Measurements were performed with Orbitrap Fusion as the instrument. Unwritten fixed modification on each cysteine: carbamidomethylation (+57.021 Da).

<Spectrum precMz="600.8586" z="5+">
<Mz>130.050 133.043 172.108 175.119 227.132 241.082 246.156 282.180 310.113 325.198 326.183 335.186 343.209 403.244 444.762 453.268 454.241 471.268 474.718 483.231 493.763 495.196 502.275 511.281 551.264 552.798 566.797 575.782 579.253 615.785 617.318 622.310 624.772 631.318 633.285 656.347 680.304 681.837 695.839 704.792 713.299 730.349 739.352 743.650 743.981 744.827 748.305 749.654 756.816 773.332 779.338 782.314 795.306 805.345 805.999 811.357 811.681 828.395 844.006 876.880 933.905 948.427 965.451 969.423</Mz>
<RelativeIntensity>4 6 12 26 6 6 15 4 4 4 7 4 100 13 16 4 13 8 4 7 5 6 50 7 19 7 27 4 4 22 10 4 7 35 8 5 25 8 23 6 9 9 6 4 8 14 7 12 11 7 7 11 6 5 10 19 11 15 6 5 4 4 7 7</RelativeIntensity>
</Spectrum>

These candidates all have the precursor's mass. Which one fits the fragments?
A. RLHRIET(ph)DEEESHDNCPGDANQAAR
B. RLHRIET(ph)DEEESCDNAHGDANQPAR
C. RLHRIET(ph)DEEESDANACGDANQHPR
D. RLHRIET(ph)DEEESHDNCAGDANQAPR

RLHRIET(ph)DEEESCDNAHGDANQPAR, labeled B.

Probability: 99%
Assignments:
m/z 133.043: imm C(cam)
m/z 172.108: y3++
m/z 175.119: y1
m/z 246.156: y2
m/z 282.180: b4++
m/z 310.113: internal-HGD
m/z 325.198: y3-H2O
m/z 326.183: y3-NH3
m/z 343.209: y3
m/z 403.244: b6++
m/z 444.762: b7-H3PO4++
m/z 454.241: y4-NH3
m/z 471.268: y4
m/z 474.718: y9-NH3++
m/z 483.231: y9++
m/z 502.275: b8-H3PO4++
m/z 551.264: b8++
m/z 566.797: b9-H3PO4++
m/z 615.785: b9++
m/z 624.772: y12-NH3++
m/z 631.318: b10-H3PO4++
m/z 633.285: y12++
m/z 656.347: y6
m/z 680.304: b10++
m/z 695.839: b11-H3PO4++
m/z 704.792: y13-NH3++
m/z 713.299: y13++
m/z 739.352: b12-H3PO4++
m/z 744.827: b11++
m/z 748.305: y14-NH3++
m/z 756.816: y14++
m/z 779.338: b12-H2O++
m/z 782.314: b19+++
m/z 805.999: b20+++
m/z 828.395: y8
m/z 844.006: b21+++
m/z 876.880: b14-H3PO4++
m/z 933.905: b15-H3PO4++
m/z 948.427: y9-NH3
m/z 965.451: y9
m/z 969.423: b16-H3PO4++